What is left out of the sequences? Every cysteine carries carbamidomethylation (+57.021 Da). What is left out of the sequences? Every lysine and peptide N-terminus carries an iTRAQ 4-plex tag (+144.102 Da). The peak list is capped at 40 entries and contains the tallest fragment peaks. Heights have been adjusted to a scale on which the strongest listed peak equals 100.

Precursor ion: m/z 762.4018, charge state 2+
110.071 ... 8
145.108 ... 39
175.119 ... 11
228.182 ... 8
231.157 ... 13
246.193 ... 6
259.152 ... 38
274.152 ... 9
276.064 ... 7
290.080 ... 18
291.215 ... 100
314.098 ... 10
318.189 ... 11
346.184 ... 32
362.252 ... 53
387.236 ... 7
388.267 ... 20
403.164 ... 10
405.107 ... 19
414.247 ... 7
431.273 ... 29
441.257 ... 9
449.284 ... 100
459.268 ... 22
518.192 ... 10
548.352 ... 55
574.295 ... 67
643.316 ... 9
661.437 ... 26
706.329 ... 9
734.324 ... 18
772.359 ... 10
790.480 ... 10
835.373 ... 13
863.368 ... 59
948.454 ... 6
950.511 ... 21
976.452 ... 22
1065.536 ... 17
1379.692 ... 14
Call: NSLDCEIVSAK
Match confidence: very strong
Mods: only the fixed ones; Elemental formula: C58[13C]6H110N16[15N]2O22S; Theoretical neutral mass: 1522.7905 Da; Intensity explained: 87%; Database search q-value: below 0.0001; Protein match: Adenylyl cyclase-associated protein 1 (Cap1, P40124); Location: 422-432; Organism: Mus musculus; Order taken from the database: none
Matched peaks: tag ion (145.108), a(1) (231.157), b(1) (259.152), int(DC) (276.064), int(CE) (290.080), y(1) (291.215), a(2) (318.189), b(2) (346.184), y(2) (362.252), int(CEI) (403.164), int(DCE) (405.107), a(3) (431.273), b(3)-H2O (441.257), y(3) (449.284), b(3) (459.268), int(LDCE) (518.192), y(4) (548.352), b(4) (574.295), y(5) (661.437), a(5) (706.329), b(5) (734.324), y(6) (790.480), a(6) (835.373), b(6) (863.368), a(7) (948.454), y(7) (950.511), b(7) (976.452), y(8) (1065.536)

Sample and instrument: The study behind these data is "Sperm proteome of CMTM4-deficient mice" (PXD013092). This sample is of Mus musculus origin. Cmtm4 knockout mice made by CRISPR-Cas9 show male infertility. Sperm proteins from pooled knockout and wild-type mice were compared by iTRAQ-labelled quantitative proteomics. Sample details: material: sperm; itraq mix: Cmtm4 knockout and wild type. Proteins were proteolysed with trypsin. These spectra were measured on Q Exactive.